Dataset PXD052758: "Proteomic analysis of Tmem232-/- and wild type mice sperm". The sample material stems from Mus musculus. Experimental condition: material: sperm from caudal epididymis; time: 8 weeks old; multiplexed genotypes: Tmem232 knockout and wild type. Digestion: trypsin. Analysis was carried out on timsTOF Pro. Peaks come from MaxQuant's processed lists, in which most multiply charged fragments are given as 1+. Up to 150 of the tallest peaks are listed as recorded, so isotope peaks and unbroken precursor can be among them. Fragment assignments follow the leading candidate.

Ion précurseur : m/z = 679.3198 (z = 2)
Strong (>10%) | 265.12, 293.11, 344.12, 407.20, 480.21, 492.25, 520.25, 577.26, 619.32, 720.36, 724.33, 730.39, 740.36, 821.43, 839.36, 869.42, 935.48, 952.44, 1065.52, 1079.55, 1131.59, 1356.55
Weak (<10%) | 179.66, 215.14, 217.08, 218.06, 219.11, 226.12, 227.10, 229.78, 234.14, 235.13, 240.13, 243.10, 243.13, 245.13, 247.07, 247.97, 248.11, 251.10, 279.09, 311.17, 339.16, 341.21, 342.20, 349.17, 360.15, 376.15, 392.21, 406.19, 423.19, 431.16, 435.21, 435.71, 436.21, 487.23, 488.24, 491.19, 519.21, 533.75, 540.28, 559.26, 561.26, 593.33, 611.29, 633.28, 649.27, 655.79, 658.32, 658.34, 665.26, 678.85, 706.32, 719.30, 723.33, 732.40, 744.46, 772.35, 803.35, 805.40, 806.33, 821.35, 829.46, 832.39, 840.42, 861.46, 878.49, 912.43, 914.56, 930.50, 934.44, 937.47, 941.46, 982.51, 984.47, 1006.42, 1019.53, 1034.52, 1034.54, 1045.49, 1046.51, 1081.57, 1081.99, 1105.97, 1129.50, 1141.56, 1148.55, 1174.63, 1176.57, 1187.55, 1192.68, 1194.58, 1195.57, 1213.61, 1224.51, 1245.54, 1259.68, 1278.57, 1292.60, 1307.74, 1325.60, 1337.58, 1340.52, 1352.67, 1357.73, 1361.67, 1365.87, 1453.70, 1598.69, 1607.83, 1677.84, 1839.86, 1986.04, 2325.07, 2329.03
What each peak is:
mz,ion
234.14,y(2)
349.17,y(3)
480.21,y(4)
577.26,y(5)
724.33,y(6)
839.36,y(7)
952.44,y(8)
1065.52,y(9)
1194.58,y(10)
293.11,b(2)
406.19,b(3)
559.26,y(5)-H2O
706.32,y(6)-H2O
821.35,y(7)-H2O
934.44,y(8)-H2O
1176.57,y(10)-H2O
265.12,a(2)
215.14,internal EL-CO
243.13,internal EL
245.13,internal FP
247.07,internal MD
342.20,internal LLD
344.12,internal PMD
431.16,internal PMDS
491.19,internal DFPM
Peptide call: YELLDFPMDSK, probability 99%
Modifications: none
Elemental formula: C62H92N12O20S
Calculated mass: 1356.6272 Da
Precursor error: -1.6 ppm
Intensity explained: 46%
Bond coverage: 9 of 10
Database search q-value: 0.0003
Protein: Sperm-associated microtubule inner protein 4 (Spmip4, Q9D5Y0)
Protein's organism: Mus musculus
Measured neutral mass: 1356.625 Da
Residues the ladder does not order: S10-K11